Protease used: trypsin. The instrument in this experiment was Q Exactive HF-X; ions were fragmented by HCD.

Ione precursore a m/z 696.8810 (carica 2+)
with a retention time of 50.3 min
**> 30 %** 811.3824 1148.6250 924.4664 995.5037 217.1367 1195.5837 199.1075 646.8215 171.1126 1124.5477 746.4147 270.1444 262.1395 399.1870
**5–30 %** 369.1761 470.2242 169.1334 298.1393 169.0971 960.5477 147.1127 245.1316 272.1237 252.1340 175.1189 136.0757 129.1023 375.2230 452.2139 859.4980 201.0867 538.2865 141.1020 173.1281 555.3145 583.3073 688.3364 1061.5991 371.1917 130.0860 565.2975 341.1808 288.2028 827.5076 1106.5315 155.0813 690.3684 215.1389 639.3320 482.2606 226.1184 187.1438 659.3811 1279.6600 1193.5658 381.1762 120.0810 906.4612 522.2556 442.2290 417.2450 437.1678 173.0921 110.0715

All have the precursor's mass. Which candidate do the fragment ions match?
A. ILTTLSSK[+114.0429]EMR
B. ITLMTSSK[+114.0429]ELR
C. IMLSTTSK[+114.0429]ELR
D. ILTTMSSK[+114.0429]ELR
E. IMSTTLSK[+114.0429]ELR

E. Matching b and y ions: 2 for A, 7 for B, 8 for C, 6 for D and 11 for E.

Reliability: 0.99
Peak assignments:
175.12	y1
217.14	a2
245.13	b2
288.20	y2
417.25	y3
659.38	y4
746.41	y5
859.50	y6
960.55	y7
1061.60	y8
1148.63	y9
1279.66	y10
Likely co-fragmented peptide: TPAEAINGTYIDK, 2+, precursor 696.85. Ions: y1 147.11, b2 199.11, y2 262.14, b3 270.14, y3 375.22, b4 399.19, b5 470.22, y4 538.29, b6 583.31, y5 639.33